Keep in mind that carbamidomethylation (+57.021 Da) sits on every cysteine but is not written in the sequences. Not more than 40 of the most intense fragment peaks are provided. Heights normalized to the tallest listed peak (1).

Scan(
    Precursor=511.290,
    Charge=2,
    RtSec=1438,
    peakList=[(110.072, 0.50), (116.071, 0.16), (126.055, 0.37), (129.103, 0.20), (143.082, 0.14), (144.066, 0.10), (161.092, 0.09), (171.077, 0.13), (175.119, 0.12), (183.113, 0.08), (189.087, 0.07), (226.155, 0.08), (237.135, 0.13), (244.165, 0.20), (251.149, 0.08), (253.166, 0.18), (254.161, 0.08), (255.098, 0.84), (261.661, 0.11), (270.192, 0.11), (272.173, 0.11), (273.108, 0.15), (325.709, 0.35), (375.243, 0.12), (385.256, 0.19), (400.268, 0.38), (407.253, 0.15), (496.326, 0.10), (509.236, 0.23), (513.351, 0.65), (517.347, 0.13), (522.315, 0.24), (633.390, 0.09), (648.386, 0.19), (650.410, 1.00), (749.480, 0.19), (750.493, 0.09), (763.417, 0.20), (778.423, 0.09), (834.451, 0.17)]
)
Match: (ac)-TEVHIRPK
Estimated confidence: 90%
Elemental formula: C45H76N14O13; Calculated mass: 1020.5716 Da; Explained intensity: 70%; Protein: Cytosol aminopeptidase (LAP3, P28838); Observed mass: 1020.565 Da; Order not fixed by the main ion series: P7-K8
Labelled peaks: immonium H at 110.072 | a1 at 116.071 | y1-H2O at 129.103 | b1 at 144.066 | y2-H2O at 226.155 | internal VH at 237.135 | y2 at 244.165 | internal HI at 251.149 | internal RP at 254.161 | b2-H2O at 255.098 | internal IR at 270.192 | b2 at 273.108 | y5++ at 325.709 | y6++ at 375.243 | y3 at 400.268 | internal HIR at 407.253 | y4-NH3 at 496.326 | b4 at 509.236 | y4 at 513.351 | y5-NH3 at 633.390 | y5 at 650.410 | y6 at 749.480 | b6 at 778.423

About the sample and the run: The analysed material came from Homo sapiens. Protein digestion was performed with trypsin. Method used for fragmentation: HCD.